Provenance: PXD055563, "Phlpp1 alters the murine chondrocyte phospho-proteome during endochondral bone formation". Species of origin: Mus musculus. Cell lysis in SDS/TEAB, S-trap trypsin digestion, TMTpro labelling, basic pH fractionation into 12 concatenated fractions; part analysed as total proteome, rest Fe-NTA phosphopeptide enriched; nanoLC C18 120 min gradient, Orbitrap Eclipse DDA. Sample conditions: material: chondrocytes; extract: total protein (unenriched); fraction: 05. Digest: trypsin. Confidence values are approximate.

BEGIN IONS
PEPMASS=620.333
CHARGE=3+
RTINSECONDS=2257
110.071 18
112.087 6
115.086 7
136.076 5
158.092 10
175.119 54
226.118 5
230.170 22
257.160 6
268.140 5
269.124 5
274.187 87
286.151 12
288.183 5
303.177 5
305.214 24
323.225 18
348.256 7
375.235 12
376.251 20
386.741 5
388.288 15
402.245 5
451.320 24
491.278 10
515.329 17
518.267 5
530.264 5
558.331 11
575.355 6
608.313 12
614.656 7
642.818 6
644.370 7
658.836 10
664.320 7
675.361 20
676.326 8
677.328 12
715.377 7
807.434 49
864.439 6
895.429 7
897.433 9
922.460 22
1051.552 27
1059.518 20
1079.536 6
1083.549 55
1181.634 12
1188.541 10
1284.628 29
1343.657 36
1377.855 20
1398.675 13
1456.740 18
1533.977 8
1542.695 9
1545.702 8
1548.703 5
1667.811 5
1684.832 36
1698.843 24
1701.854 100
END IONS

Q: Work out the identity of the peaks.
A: [(175.119, "y1 +R"), (303.177, "y2 +Q"), (402.245, "y3 +V"), (515.329, "y4 +L"), (644.370, "y5 +E"), (807.434, "y6 +Y"), (922.460, "y7 +D"), (1059.518, "y8 +H"), (530.264, "y8++"), (1284.628, "y10 +PQ"), (642.818, "y10++"), (1398.675, "y11 +N"), (575.355, "b2 +[+304.2071]-RN"), (288.183, "b2++"), (608.313, "b7++"), (158.092, "y1-NH3"), (286.151, "y2-NH3"), (558.331, "b2-NH3"), (518.267, "b6-NH3++"), (664.320, "b8-NH3++"), (614.656, "precursor-NH3+++"), (110.071, "immonium H"), (112.087, "immonium R-NH3"), (136.076, "immonium Y"), (305.214, "cleaved tag")]

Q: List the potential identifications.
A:
1. [+304.2071]-RNPQHDYELVQR 99%

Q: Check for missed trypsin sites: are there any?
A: Missed sites: 1, after R1.